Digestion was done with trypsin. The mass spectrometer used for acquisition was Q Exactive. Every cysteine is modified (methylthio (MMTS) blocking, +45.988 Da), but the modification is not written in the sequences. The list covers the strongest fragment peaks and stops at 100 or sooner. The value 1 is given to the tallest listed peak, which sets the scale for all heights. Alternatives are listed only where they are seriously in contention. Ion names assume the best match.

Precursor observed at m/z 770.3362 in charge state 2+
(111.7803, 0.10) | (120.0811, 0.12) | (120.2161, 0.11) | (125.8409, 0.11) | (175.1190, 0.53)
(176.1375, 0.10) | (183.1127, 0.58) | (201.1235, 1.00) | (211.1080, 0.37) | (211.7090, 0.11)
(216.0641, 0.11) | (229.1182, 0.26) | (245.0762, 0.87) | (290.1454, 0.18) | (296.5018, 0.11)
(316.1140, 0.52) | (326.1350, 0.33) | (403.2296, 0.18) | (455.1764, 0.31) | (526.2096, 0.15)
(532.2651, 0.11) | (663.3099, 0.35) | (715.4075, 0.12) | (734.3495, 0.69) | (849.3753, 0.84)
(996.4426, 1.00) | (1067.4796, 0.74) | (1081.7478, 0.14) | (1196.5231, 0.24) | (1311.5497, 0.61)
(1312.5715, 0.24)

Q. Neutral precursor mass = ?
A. That works out to 1538.658 Da: (m/z − 1.00728) × 2.

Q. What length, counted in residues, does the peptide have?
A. The peptide is 13 residues long.

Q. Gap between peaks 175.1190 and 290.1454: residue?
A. The residue matching the gap of 115.0264 is aspartate (D), residue mass 115.0269.

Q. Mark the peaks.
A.
y_1 +R 175.1190
y_2 +D 290.1454
y_3 +I 403.2296
y_5 +ME 663.3099
y_6 +A 734.3495
y_7 +D 849.3753
y_8 +F 996.4426
y_9 +A 1067.4796
y_10 +E 1196.5231
y_11 +D 1311.5497
b_2 +EV 229.1182
b_2-H2O 211.1080
b_3-H2O 326.1350
b_4-H2O 455.1764
b_5-H2O 526.2096
a_2 201.1235
DE internal 245.0762
DEA internal 316.1140
F immonium 120.0811

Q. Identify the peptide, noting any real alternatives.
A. EVDEAFDAMEIDR (prob. 99%)